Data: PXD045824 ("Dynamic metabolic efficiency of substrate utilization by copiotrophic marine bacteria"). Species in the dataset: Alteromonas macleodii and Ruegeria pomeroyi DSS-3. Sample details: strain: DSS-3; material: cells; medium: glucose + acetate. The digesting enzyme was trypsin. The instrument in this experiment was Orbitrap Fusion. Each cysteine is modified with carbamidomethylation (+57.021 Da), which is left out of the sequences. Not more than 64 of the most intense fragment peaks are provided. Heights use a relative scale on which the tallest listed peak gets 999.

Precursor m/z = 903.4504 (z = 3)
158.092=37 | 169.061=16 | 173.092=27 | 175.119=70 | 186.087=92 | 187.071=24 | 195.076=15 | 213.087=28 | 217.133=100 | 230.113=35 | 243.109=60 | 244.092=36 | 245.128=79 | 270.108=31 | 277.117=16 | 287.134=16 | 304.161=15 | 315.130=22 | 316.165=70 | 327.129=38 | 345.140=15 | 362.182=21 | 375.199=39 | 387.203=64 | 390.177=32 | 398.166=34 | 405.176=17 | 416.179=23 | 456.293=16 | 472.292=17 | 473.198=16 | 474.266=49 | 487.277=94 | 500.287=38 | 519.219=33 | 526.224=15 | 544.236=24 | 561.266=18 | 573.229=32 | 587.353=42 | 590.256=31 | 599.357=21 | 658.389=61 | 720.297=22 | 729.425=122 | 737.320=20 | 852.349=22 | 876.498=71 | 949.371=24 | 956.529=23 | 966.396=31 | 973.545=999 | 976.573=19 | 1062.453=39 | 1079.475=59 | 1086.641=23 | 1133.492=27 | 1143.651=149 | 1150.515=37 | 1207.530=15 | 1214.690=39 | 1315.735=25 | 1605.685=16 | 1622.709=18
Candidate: NAGFEAFDNIAGGETAGIPFAALVAER
Assignment confidence: 99%
Modifications: none; Formula: C121H182N32O39; Calculated mass: 2707.3242 Da; Error: +1.9 ppm; Intensity explained: 90%; From protein: Orotate phosphoribosyltransferase (pyrE, Q5LQ42); Position in protein: 72-98; Species: Ruegeria pomeroyi; Observed mass: 2707.329 Da; Residues the ladder does not order: N1-A2, G13-E14
Assigned peaks: 158.09 a2 | 169.06 b2-NH3 | 173.09 int. TA | 175.12 y1 | 186.09 b2 | 187.07 int. GE | 217.13 int. PF-CO | 230.11 int. TAG | 243.11 b3 | 244.09 int. GGE | 245.13 int. PF | 277.12 int. FE | 287.13 y2-NH3 | 304.16 y2 | 315.13 int. AGGE | 316.17 int. PFA | 345.14 int. GGET | 362.18 a4 | 375.20 y3 | 387.20 int. PFAA | 390.18 b4 | 405.18 int. AGFE | 474.27 y4 | 487.28 y9++ | 500.29 int. PFAAL | 519.22 b5 | 573.23 b6-NH3 | 587.35 y5 | 590.26 b6 | 599.36 int. PFAALV | 658.39 y6 | 720.30 b7-NH3 | 729.43 y7 | 737.32 b7 | 852.35 b8 | 876.50 y8 | 949.37 b9-NH3 | 966.40 b9 | 973.55 y9 | 1062.45 b10-NH3 | 1079.48 b10 | 1133.49 b11-NH3 | 1143.65 y11 | 1150.52 b11 | 1207.53 b12 | 1214.69 y12 | 1315.74 y13 | 1605.69 b17-NH3 | 1622.71 b17